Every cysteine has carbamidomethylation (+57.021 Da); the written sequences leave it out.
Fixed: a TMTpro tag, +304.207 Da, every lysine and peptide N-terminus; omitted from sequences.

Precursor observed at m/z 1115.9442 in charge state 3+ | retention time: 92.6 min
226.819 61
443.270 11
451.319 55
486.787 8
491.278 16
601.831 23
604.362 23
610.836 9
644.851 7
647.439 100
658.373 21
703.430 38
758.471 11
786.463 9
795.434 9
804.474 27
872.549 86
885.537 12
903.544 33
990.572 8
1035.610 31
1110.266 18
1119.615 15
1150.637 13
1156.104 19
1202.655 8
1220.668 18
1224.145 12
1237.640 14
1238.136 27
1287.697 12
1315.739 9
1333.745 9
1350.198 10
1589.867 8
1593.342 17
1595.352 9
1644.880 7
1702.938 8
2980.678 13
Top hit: GELVTVSETLQQILENHDYPQPVK
Reliability: 0.99
Other contenders: none found
Formula: C137[13C]14H243N33[15N]4O47; Precursor error: -0.2 ppm; Explained intensity: 75%; Backbone bonds with an ion: 17 of 23; Measured neutral mass: 3344.811 Da
Peaks accounted for: 451.32 y1, 491.28 b2, 604.36 b3, 647.44 y3, 703.43 b4, 758.47 y4-NH3, 786.46 b5-H2O, 804.47 b5, 872.55 y5, 885.54 b6-H2O, 903.54 b6, 990.57 b7, 1035.61 y6, 1110.27 p-NH3 3+, 1119.62 b8, 1150.64 y7, 1156.10 b18 2+, 1202.66 b9-H2O, 1220.67 b9, 1237.64 b19 2+, 1238.14 b19 2+ 13C, 1287.70 y8, 1315.74 b10-H2O, 1333.75 b10, 1350.20 b21 2+, 1589.87 b12, 1702.94 b13

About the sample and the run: The digest was prepared with trypsin. The mass spectrometer used for acquisition was Orbitrap Fusion Lumos.